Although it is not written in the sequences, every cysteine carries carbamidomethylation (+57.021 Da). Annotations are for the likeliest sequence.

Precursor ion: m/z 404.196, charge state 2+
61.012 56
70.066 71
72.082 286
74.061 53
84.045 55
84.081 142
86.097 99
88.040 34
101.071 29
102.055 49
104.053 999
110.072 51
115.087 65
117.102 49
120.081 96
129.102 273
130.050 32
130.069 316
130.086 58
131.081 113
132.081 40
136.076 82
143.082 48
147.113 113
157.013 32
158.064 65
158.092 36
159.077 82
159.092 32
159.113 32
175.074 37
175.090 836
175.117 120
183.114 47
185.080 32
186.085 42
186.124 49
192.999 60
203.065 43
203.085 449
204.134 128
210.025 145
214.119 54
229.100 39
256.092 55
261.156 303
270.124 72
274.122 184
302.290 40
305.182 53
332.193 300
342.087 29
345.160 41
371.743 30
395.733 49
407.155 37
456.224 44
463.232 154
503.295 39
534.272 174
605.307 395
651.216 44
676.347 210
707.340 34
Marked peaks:
- 147.113: y1+
- 204.134: y2+
- 261.156: y3+
- 332.193: y4+
- 463.232: y5+
- 534.272: y6+
- 605.307: y7+
- 676.347: y8+
- 203.085: b2+
- 274.122: b3+
- 345.160: b4+
- 129.102: y1-H2O+
- 130.086: y1-NH3+
- 186.124: y2-H2O+
- 175.090: a2+
- 115.087: internal-AA-CO
- 143.082: internal-AA
- 214.119: internal-AAA
- 84.081: imm. K-NH3
- 104.053: imm. M
Candidate peptides:
- MAAAMAGGK - 99%
Modifications: none | Calculated monoisotopic mass: 806.3779 Da | Taxon: Ectocarpus siliculosus | Neutral mass: 806.377 Da

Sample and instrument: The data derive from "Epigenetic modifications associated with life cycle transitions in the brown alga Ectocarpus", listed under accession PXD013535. Organism(s): Ectocarpus siliculosus. Conditions of this sample: strain: Ec32; material: histones from isolated nuclei; extract: acid-extracted histones, SDS-PAGE gel band, protease digest. Digested with trypsin. The instrument was Q Exactive HF-X, and the fragmentation method was HCD.